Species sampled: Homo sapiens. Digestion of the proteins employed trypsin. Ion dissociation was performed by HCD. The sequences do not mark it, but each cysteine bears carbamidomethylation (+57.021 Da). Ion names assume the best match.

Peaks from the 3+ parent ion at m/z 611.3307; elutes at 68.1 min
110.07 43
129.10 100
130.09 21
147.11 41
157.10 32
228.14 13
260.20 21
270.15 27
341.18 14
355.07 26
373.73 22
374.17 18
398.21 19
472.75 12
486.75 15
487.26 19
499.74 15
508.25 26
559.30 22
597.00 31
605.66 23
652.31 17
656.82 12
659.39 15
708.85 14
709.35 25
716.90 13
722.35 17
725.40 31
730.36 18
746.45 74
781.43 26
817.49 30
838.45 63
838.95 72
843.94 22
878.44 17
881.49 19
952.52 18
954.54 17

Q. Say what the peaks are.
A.
- imm. H, 110.07
- a1, 129.10
- y1-17, 130.09
- y1, 147.11
- b1, 157.10
- y2, 260.20
- y6(2+), 373.73
- b6-18(2+), 374.17
- internal PEFI, 487.26
- b8-17(2+), 499.74
- b8(2+), 508.25
- y14(3+), 559.30
- precursor-17(3+), 605.66
- b11(2+), 656.82
- y11(2+), 659.39
- y12(2+), 716.90
- b12(2+), 730.36
- y6, 746.45
- y13(2+), 781.43
- y7, 817.49
- y14(2+), 838.45
- y14(2+)+i, 838.95
- b7, 878.44
- y8, 954.54

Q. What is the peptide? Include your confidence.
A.
1) [Carbamyl]-LNEDHLLHAPEFIIK | confident, 99%